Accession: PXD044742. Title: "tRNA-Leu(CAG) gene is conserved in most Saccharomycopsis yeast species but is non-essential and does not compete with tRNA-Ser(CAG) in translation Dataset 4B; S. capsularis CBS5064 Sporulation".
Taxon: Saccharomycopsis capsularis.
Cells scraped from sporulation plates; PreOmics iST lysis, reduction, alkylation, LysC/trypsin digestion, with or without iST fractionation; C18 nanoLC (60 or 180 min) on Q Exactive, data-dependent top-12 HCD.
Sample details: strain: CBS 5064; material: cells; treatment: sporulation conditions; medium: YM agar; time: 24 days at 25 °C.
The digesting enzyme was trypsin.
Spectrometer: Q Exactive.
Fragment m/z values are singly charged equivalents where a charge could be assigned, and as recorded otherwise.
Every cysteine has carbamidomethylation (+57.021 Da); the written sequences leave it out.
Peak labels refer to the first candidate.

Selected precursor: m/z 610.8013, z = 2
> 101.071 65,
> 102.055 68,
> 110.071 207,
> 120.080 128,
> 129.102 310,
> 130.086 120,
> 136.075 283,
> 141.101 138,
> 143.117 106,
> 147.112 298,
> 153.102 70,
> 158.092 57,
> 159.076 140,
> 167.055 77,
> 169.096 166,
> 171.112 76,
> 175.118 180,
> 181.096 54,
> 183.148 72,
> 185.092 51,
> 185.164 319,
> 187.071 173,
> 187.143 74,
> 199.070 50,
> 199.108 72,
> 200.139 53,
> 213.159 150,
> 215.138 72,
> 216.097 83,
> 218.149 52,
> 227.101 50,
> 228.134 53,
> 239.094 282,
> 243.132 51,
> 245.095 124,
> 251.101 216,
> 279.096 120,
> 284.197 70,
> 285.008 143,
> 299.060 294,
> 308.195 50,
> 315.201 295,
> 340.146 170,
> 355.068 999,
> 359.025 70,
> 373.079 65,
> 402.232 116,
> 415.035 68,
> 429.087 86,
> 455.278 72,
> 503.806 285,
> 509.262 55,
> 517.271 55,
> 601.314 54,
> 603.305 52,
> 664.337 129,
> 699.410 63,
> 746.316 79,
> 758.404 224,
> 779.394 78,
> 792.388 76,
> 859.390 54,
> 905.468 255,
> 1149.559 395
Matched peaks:
102.055 imm(E)
120.080 imm(F)
129.102 y1-H2O
130.086 y1-NH3
141.101 a2
147.112 y1
169.096 b2
200.139 y2-H2O
218.149 y2
315.201 y3
402.232 y4
758.404 y8
905.468 y9
1149.559 y11
Hits:
  APM(ox)FGGELSPAK: very likely, 85%
  AP(ox)MFGGELSPAK: long shot, 15%
Monoisotopic mass: 1219.5907 Da; Error: -2.2 ppm; Explained intensity: 29%; Backbone bonds with an ion: 8 of 11; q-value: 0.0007; Protein match: Hexose transporter (DASC09_048130, A0AAV5QRE7); Measured neutral mass: 1219.588 Da